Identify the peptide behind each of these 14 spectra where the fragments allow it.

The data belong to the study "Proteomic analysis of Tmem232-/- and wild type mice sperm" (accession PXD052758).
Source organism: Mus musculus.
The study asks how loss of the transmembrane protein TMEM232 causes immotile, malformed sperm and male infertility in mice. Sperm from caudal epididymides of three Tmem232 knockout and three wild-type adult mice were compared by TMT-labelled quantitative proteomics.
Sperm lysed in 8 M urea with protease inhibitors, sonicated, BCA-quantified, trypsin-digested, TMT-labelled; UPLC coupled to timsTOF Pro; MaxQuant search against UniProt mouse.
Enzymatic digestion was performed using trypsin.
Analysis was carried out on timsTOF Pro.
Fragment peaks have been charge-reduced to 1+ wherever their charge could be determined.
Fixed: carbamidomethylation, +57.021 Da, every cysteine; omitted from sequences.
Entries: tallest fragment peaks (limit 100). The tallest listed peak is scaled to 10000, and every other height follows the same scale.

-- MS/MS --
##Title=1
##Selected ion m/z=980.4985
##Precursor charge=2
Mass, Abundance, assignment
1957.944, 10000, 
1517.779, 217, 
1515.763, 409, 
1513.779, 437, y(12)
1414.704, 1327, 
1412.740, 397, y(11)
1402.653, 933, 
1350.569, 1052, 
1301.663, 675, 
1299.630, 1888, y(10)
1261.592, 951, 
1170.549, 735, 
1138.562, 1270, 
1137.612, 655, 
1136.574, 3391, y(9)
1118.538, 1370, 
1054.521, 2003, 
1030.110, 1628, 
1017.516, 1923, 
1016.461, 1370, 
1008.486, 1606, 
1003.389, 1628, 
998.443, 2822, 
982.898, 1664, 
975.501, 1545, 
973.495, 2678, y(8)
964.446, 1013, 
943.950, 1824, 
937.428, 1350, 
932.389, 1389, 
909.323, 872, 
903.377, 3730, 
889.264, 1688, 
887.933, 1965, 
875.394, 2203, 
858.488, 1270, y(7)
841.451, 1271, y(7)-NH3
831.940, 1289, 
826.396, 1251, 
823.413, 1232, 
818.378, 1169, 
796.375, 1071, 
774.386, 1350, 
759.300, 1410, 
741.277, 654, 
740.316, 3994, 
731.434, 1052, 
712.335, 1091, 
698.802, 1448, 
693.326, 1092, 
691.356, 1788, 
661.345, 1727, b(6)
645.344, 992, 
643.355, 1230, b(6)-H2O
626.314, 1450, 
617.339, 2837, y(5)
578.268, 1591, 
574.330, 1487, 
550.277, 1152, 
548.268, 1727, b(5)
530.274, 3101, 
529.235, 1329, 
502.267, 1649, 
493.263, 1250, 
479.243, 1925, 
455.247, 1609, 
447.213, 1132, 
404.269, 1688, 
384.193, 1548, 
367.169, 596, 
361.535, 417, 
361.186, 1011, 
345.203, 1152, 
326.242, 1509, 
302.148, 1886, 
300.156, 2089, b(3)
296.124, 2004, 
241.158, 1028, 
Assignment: DAIFTLYYDQLGYIHK
P(correct): 0.99
Also possible: n/a
Calculated monoisotopic mass: 1958.9778 Da
Protein: Cation channel sperm-associated auxiliary subunit beta (Catsperb, A2RTF1)

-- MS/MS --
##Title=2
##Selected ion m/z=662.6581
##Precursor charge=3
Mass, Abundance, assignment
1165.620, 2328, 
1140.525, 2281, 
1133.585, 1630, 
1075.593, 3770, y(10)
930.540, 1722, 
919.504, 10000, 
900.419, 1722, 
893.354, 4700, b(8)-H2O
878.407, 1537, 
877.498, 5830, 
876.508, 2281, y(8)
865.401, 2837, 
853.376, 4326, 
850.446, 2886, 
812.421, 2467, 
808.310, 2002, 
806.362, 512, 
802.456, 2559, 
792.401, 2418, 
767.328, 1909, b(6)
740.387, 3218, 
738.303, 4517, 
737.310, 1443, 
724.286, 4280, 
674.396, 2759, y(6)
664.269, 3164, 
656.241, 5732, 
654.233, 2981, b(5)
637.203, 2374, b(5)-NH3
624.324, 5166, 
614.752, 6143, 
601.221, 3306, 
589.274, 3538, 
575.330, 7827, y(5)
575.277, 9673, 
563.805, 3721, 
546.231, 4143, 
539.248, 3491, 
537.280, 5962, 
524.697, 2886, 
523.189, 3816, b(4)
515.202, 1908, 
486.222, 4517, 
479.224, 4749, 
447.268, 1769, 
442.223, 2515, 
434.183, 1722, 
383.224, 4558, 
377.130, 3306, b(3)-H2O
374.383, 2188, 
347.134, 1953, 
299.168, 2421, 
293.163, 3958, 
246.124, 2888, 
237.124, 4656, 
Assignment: SFCQMLGSQATTVSDILK
P(correct): 0.90
Also possible: n/a
Calculated monoisotopic mass: 1984.9598 Da
Protein: Long-chain-fatty-acid--CoA ligase ACSBG2 (Acsbg2, Q2XU92)

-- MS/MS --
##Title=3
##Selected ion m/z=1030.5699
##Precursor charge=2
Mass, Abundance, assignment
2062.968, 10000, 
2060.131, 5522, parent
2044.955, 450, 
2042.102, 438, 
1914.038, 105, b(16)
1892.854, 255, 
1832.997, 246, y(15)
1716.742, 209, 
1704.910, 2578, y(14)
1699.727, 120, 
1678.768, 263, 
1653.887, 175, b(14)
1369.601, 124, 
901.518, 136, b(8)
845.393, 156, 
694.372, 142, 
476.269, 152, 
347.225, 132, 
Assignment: NLKPPTHLFLTNYNLFK
P(correct): 0.90
Also possible: n/a
Calculated monoisotopic mass: 2059.1255 Da
Protein: Serine (or cysteine) peptidase inhibitor, clade A (alpha-1 antiproteinase, antitrypsin), member 16 (Serpina16, D3Z660)

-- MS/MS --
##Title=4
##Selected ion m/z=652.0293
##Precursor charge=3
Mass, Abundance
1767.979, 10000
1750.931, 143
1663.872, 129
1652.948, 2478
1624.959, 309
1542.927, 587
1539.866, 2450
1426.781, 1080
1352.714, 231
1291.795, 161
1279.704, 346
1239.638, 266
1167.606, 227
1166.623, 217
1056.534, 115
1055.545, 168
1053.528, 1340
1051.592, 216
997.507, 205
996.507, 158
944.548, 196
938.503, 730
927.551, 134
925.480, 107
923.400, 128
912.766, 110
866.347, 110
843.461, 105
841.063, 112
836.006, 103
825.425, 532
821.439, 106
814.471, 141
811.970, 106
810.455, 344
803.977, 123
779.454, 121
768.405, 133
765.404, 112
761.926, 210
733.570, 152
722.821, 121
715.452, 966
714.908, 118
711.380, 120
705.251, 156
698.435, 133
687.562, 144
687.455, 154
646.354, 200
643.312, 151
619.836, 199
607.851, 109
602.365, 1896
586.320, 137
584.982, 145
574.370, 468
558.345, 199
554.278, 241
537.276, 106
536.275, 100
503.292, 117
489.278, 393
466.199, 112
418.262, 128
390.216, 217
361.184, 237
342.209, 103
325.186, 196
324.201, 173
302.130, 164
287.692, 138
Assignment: no confident match

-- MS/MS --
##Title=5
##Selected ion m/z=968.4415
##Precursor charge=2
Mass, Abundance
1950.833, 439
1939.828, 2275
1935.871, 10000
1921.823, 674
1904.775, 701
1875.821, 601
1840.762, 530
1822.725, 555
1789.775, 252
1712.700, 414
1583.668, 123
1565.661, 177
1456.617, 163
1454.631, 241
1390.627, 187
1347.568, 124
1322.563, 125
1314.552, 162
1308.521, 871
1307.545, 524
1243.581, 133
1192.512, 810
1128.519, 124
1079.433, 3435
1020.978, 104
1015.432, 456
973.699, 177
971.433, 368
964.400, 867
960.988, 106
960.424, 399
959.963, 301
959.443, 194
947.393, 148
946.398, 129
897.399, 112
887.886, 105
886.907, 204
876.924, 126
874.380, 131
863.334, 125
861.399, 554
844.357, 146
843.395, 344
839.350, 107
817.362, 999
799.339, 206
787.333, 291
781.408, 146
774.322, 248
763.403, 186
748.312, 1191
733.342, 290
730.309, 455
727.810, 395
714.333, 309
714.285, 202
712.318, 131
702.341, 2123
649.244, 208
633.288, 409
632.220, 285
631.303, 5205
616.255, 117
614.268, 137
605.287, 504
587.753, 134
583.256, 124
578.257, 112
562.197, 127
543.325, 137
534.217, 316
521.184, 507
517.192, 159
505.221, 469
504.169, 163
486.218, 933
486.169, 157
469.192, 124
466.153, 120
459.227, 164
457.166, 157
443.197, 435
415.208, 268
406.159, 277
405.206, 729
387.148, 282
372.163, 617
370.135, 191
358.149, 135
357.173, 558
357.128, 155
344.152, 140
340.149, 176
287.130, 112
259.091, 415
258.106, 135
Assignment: none found

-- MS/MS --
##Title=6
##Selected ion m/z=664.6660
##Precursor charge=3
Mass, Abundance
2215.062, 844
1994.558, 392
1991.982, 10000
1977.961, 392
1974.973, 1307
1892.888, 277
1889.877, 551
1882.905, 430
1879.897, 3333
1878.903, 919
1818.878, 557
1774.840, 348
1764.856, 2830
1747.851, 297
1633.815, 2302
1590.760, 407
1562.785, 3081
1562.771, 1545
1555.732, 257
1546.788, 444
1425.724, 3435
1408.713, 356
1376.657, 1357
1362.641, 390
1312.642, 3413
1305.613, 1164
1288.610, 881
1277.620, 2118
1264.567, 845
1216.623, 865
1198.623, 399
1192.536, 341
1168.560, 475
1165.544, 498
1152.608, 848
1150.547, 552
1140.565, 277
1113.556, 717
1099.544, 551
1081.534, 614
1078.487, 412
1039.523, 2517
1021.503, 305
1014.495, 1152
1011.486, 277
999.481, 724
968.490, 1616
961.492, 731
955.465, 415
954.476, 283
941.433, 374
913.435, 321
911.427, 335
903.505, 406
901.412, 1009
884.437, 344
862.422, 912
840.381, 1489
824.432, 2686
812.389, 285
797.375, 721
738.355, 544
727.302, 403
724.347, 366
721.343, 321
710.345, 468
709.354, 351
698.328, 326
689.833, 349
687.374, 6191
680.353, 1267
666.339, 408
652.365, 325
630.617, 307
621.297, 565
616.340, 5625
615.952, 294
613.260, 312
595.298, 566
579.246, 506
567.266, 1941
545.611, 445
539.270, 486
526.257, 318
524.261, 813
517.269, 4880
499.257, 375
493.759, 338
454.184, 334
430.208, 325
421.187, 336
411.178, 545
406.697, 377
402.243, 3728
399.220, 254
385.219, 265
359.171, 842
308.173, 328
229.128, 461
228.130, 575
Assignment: not identified

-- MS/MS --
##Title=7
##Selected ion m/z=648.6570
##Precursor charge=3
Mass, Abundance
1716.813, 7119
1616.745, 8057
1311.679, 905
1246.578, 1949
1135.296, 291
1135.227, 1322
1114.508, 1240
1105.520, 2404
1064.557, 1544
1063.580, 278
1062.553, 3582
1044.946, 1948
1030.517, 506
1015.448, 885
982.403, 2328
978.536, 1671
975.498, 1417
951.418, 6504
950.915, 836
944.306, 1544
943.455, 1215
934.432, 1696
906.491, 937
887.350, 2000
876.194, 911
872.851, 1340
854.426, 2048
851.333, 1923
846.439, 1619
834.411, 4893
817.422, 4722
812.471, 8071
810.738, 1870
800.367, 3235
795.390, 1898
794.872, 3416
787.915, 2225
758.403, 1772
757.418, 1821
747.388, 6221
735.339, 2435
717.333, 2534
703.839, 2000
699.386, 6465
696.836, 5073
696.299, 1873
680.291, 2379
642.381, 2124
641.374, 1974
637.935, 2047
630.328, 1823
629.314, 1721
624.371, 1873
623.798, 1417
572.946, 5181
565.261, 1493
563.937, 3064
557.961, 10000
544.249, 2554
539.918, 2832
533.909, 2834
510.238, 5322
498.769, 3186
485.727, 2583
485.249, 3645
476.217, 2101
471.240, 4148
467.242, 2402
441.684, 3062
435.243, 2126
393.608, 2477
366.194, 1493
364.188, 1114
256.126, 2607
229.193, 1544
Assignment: unidentified

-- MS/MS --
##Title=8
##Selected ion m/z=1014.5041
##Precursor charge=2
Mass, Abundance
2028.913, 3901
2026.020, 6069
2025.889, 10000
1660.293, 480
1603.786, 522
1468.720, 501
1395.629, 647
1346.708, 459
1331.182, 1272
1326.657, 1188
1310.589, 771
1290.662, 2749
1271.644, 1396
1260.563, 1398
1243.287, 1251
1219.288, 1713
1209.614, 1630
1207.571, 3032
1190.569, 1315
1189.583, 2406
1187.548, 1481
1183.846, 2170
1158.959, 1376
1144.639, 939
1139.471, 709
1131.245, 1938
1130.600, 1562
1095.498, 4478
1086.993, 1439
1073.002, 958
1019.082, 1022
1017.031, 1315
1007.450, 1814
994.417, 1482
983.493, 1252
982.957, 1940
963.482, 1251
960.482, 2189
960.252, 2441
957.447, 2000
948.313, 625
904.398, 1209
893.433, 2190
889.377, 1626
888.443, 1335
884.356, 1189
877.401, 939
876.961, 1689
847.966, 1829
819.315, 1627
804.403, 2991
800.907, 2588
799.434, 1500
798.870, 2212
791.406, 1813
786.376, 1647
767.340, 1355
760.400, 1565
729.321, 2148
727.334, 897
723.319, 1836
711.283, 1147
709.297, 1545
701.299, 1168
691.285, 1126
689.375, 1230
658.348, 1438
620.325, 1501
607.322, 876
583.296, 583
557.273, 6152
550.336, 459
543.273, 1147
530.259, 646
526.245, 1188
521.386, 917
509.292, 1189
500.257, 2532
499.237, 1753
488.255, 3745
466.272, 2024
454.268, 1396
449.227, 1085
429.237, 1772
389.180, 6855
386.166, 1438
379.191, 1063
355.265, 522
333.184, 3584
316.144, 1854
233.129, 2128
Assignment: not identified

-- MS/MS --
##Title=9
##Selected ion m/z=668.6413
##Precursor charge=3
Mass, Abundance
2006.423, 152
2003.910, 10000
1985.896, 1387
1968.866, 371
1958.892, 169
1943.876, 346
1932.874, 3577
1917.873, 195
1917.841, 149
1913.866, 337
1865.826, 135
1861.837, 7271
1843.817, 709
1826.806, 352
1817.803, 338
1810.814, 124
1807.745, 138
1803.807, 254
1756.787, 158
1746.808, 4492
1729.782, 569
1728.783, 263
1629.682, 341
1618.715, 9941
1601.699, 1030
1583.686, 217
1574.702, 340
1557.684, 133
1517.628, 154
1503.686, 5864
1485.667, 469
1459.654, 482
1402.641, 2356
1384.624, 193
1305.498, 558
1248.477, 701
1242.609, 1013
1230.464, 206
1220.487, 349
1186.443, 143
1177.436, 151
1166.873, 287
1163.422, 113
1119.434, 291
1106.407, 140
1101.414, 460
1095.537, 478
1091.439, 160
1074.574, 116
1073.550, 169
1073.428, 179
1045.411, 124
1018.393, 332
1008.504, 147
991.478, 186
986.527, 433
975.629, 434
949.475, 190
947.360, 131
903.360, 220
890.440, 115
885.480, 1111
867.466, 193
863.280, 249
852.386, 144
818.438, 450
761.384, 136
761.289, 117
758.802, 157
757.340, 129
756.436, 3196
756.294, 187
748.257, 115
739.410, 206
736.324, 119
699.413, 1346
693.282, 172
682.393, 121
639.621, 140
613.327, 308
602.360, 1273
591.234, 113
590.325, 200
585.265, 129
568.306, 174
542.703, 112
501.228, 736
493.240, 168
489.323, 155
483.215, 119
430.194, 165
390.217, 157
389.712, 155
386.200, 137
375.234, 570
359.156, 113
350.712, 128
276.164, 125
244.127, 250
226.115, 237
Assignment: unidentified

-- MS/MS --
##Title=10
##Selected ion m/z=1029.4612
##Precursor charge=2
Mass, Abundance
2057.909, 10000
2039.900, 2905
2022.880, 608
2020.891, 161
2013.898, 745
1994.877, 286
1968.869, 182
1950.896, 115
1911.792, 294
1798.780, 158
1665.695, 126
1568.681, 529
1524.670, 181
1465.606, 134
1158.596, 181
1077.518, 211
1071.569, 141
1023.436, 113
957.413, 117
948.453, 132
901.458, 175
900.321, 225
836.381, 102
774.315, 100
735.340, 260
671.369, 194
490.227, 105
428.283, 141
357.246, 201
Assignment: unassigned

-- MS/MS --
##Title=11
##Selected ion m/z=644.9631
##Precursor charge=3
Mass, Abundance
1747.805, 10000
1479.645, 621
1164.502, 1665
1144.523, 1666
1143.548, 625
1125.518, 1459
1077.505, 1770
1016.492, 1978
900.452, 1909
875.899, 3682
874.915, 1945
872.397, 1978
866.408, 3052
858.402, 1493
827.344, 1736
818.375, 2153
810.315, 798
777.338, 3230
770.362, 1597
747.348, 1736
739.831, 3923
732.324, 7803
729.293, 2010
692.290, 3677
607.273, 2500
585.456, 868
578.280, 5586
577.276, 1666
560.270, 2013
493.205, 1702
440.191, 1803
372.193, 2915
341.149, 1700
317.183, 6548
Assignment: unknown

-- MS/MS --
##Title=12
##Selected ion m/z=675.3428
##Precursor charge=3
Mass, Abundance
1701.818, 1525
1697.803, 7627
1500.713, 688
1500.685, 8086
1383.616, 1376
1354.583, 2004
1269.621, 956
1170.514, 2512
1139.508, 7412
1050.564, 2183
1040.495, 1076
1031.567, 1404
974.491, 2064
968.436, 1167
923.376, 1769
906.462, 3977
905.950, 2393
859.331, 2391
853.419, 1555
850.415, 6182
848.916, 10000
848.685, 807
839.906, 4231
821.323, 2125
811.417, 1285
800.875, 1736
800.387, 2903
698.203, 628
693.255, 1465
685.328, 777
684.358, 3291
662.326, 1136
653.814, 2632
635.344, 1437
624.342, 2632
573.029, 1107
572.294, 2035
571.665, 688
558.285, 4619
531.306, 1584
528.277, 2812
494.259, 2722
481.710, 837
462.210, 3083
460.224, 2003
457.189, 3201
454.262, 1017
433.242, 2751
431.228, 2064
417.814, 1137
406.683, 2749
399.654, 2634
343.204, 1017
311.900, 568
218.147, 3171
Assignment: no confident match

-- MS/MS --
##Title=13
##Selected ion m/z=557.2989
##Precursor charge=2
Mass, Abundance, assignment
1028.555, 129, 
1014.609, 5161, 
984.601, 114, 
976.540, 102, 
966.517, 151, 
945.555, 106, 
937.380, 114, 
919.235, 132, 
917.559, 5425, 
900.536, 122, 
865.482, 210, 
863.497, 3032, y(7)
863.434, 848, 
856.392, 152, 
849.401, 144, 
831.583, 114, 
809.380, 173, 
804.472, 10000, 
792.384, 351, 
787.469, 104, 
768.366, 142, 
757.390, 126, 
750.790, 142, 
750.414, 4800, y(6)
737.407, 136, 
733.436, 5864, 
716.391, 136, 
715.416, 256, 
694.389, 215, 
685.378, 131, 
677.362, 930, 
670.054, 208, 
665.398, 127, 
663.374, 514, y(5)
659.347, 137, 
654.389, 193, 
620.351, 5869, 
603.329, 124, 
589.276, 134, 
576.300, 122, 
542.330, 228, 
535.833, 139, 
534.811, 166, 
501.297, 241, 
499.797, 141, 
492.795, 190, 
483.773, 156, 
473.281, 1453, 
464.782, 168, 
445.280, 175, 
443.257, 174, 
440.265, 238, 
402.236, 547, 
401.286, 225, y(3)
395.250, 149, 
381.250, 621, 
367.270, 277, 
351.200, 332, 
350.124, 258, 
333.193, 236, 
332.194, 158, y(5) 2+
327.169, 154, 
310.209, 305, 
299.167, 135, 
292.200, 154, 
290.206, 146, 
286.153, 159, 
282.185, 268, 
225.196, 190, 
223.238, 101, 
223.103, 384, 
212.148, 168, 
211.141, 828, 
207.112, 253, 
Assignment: SYISFDILR
P(correct): 0.25
Also possible: something unlisted, probability 0.75

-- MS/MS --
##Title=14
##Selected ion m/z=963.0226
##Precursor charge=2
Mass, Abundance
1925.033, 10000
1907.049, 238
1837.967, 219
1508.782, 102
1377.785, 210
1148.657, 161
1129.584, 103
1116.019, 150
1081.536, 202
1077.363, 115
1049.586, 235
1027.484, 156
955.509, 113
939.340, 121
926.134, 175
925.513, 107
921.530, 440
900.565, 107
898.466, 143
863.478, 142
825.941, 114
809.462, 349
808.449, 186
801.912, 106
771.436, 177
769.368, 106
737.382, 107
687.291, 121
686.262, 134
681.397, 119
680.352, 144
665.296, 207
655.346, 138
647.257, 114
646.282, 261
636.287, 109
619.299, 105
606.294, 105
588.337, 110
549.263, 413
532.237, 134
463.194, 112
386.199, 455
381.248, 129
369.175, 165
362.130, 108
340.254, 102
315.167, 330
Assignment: no reliable match